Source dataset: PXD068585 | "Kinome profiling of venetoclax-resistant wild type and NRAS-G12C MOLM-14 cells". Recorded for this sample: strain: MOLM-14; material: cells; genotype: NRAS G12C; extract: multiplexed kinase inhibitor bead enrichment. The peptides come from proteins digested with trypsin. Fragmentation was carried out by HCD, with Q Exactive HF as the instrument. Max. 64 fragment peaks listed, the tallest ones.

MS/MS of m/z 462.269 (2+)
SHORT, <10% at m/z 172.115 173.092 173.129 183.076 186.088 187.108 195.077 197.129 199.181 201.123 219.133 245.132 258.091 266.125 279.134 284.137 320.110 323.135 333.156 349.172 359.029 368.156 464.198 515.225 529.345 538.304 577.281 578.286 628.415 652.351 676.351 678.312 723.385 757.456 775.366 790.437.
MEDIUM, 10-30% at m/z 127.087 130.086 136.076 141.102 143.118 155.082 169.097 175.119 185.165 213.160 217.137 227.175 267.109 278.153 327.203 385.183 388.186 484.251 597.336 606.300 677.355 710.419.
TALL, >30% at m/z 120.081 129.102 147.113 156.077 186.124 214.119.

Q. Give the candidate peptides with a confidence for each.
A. NVLLVTQH
Confidence: firm
Other possibilities: none close

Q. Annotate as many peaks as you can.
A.
156.077: y(1)+
186.124: a(2)+
214.119: b(2)+
266.125: y(2)-H2O+
267.109: y(2)-NH3+
284.137: y(2)+
327.203: b(3)+
368.156: y(3)-NH3+
385.183: y(3)+
484.251: y(4)+
597.336: y(5)+
710.419: y(6)+

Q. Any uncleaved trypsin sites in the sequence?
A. No site was missed.